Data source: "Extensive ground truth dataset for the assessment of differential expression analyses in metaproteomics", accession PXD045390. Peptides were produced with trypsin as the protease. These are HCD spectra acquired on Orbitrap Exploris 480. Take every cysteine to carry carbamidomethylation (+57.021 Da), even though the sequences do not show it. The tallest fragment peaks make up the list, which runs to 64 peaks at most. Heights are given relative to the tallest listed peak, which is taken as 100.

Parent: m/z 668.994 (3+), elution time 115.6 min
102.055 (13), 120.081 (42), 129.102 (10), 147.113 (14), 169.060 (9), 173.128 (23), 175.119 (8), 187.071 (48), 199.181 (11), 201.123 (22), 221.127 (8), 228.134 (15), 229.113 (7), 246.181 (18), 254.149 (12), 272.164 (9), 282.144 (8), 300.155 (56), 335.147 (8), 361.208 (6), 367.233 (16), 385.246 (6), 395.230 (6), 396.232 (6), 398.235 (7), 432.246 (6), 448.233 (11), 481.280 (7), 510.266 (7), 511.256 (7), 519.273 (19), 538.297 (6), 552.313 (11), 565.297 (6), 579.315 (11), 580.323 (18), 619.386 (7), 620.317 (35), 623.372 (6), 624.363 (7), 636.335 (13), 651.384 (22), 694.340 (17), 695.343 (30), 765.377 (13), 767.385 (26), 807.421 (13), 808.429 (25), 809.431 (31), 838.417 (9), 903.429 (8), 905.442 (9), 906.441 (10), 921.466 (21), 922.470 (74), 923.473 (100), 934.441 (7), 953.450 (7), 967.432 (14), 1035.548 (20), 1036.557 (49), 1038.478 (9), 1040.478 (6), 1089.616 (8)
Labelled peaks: y1 +R (175.119), y2 +C (335.147), y3 +L (448.233), y4 +A (519.273), y5 +T (620.317), y6 +F (767.385), y7 +A (838.417), y8 +D (953.450), y9 +S (1040.478), b2 +SL (201.123), b4 +PP (395.230), a2 (173.128), a4 (367.233), internal-ADL (300.155), internal-PPAADL (565.297), imm E (102.055), imm F (120.081)
Likeliest peptide: SLPPAADLAESDAFTALCR [99%]
Modifications: only the fixed ones; Formula: C86H137N23O30S; Theoretical neutral mass: 2003.9622 Da; Share of listed intensity explained: 29%